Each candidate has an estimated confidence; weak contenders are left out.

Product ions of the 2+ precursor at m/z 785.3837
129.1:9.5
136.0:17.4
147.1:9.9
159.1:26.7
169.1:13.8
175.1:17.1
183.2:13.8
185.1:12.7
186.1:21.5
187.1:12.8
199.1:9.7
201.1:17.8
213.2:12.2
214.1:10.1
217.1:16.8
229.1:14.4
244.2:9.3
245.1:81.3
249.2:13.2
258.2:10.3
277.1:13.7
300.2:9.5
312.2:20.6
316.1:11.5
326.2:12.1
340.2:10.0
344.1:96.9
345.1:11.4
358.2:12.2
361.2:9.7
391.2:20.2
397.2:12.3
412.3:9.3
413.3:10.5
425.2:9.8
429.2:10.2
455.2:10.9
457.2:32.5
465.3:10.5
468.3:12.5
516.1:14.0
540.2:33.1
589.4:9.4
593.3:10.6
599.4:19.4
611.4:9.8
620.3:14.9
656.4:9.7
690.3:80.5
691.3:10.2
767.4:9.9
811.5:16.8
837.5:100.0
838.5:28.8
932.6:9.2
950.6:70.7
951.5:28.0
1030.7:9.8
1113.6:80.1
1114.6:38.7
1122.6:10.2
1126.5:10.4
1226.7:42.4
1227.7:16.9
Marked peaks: [(175.1, "y1"), (391.2, "y3"), (593.3, "y5"), (690.3, "y6"), (837.5, "y7"), (950.6, "y8"), (1113.6, "y9"), (1226.7, "y10"), (245.1, "b2"), (344.1, "b3"), (457.2, "b4"), (620.3, "b5"), (326.2, "b3-H2O"), (217.1, "a2"), (316.1, "a3"), (429.2, "a4"), (136.0, "Imm-Y"), (691.3, "y6 M+1"), (838.5, "y7 M+1"), (951.5, "y8 M+1"), (1114.6, "y9 M+1"), (1227.7, "y10 M+1")]
Best candidate: DEVLYLFPSDLCR 0.99
Molecular formula: C71H108N16O22S | Monoisotopic mass: 1568.7545 Da | Mass error: -1.0 ppm | Cleavages seen: 9 of 12 | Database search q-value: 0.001 | Precursor neutral mass: 1568.753 Da | Residues the ladder does not order: D1-E2, S9-D10, L11-C12

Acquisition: Sampled organism(s): Mus musculus. Conditions of this sample: strain: C57BL/6J; material: sciatic nerve myelin fraction (pooled nerves); extract: myelin isolated by sucrose gradient ultracentrifugation. Enzyme: trypsin. Fragment spectra were generated by HCD and measured on Orbitrap Fusion Lumos. Fragment tolerance: 0.5 m/z.